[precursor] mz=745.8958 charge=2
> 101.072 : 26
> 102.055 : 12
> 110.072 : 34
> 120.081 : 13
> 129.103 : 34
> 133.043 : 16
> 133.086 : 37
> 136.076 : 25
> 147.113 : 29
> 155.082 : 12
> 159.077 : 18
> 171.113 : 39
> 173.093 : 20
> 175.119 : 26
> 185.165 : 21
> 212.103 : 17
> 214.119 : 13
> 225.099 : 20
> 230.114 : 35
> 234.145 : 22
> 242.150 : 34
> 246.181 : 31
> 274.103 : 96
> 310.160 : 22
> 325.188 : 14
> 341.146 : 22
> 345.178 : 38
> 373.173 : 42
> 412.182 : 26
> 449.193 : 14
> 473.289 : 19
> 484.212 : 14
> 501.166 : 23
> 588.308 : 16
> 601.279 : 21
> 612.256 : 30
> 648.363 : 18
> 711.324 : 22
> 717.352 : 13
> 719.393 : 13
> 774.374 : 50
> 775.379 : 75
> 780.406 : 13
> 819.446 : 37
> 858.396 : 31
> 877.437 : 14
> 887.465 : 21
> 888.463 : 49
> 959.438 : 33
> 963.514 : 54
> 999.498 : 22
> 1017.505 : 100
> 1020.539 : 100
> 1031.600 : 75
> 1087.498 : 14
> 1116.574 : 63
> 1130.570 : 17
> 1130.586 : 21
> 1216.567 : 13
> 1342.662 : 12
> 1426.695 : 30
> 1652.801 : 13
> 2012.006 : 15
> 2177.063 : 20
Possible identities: {"IGATQGPFATEALSK": "99%"}
PTMs: none
Chemical formula: C66H107N17O22
Calculated mass: 1489.7777 Da
Error: -0.4 ppm
Explained intensity: 23%
Backbone bonds with an ion: 8 of 14
Protein: Serine/threonine-protein phosphatase (TB927.1.4050, Q4GYH2)
Neutral mass: 1489.777 Da
Stretches of unproven order: I1-G2, T4-Q5, P7-F8, T10-L13
Identified fragments:
ion	m/z
y1 +K	147.113
y2 +S	234.145
y6	648.363
y7 +A	719.393
y9 +PF	963.514
y10 +G	1020.539
b2 +IG	171.113
b3 +A	242.150
y1-H2O	129.103
y11-H2O	1130.586
b4-H2O	325.188
imm. Q	101.072
imm. E	102.055
imm. F	120.081

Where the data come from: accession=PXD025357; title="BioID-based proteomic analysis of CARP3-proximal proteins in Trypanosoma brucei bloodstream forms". Organism: Trypanosoma brucei. Experimental condition: material: cells; time: bloodstream form. Cleavage enzyme: trypsin. Mass spectrometer used: Q Exactive. Note that fragments of known charge are reported as if singly charged.